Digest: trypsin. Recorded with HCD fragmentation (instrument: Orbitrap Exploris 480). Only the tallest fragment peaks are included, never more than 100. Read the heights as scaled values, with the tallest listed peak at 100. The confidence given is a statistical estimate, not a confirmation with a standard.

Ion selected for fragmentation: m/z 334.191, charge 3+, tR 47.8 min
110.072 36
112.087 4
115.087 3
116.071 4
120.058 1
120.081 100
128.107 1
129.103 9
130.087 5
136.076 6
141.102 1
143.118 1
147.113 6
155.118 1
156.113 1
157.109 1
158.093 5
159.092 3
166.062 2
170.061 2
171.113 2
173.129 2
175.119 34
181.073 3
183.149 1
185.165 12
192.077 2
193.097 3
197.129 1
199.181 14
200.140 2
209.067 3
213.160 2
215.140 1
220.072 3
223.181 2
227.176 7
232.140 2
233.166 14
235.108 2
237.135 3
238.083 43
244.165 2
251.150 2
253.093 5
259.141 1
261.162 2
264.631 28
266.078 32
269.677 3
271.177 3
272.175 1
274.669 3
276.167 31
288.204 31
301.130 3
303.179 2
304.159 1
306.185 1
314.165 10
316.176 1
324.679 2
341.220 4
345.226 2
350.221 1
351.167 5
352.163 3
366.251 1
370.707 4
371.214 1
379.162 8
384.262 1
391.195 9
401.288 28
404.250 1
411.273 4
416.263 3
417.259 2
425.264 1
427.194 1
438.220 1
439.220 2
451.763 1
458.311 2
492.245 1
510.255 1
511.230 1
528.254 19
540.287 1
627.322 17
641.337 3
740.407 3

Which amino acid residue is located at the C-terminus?
Arginine, i.e. R.

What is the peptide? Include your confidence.
FIIVHDTR (99%)

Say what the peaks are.
120.081: immonium F; 110.072: immonium H; 175.119: y1; 276.167: y2; 264.631: y4++; 528.254: y4; 627.322: y5; 199.181: int II-CO; 233.166: a2; 185.165: int IV-CO; 314.165: y5++; 391.195: y3; 227.176: int II; 158.093: y1-NH3; 253.093: int HD; 112.087: immonium R-NH3; 370.707: y6++; 237.135: int VH; 740.407: y6; 352.163: int VHD; 213.160: int IV; 261.162: b2; 511.230: y4-NH3; 350.221: int IVH; 157.109: y1-H2O; 259.141: y2-NH3

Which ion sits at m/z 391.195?
m/z: 391.195 | Ion: y3 | Description: the last 3 residues (DTR), charge 1+

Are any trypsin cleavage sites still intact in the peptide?
It has none.

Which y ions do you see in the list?
y1, y2, y3, y4, y5 and y6.

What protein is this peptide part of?
Trafficking protein particle complex subunit 2 (A0A8R2GAI1), residues 83 to 90.